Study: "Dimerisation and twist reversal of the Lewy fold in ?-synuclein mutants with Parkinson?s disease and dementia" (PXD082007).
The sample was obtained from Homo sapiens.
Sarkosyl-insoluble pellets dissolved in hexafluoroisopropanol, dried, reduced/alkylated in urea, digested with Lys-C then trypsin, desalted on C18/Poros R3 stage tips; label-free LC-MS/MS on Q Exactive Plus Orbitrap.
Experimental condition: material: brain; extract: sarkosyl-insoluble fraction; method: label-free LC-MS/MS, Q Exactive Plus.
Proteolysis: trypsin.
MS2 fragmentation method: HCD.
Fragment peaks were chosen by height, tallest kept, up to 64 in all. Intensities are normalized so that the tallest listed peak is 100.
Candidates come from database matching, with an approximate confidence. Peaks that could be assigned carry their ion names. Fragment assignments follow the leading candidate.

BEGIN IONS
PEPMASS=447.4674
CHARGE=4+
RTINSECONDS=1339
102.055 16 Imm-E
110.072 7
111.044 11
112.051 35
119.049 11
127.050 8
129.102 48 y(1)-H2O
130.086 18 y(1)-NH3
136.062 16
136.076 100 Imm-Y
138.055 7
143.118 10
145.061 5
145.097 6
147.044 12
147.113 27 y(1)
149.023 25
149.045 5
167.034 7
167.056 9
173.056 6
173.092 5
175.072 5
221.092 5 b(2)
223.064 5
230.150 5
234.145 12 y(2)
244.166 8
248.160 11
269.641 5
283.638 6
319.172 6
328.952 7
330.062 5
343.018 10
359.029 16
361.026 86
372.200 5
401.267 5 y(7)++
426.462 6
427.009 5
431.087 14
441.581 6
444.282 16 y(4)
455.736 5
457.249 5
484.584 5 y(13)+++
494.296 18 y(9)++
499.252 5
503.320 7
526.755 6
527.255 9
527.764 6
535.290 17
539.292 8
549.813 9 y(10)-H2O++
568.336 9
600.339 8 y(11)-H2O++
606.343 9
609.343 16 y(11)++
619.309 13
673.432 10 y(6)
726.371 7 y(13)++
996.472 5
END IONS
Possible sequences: {"YGDSM(+15.99)TEADKTKPLSK": "high, 99%"}
Chemical formula: C75H123N19O29S
Calculated mass: 1785.8455 Da
Intensity explained: 39%
Bonds covered: 9 of 15
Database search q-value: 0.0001
Protein: Protein piccolo (PCLO, Q9Y6V0)
Location: 3497-3512
Organism: Homo sapiens